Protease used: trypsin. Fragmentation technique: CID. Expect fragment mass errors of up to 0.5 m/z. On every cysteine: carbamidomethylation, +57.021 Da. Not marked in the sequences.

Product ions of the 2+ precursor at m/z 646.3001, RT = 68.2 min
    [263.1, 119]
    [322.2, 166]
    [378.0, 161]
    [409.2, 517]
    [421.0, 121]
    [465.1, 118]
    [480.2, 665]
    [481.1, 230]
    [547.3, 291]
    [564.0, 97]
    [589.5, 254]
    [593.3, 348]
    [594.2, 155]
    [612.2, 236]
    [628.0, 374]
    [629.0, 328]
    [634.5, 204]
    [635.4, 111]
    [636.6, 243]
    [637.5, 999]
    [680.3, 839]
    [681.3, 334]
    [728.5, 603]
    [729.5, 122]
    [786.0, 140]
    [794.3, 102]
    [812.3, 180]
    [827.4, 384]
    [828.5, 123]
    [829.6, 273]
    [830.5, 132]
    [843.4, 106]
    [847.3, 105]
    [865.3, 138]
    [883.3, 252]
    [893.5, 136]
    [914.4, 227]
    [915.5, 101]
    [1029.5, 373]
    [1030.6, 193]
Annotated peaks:
322.2,y2
409.2,y3
480.2,y4
593.3,y5
680.3,y6
827.4,y7
914.4,y8
1029.5,y9
263.1,b2
378.0,b3
465.1,b4
612.2,b5
812.3,b7
883.3,b8
794.3,b7-18
865.3,b8-18
637.5,parent-18^2
481.1,y4 isotope
681.3,y6 isotope
828.5,y7 isotope
915.5,y8 isotope
1030.6,y9 isotope
Ranking:
#1 FDDSFSLASFR (very strong, 99%)
PTMs: none
Chemical formula: C59H82N14O19
Share of listed intensity explained: 64%
Backbone bonds with an ion: 8 of 10
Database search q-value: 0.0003
Stretches of unproven order: F1-D2, F10-R11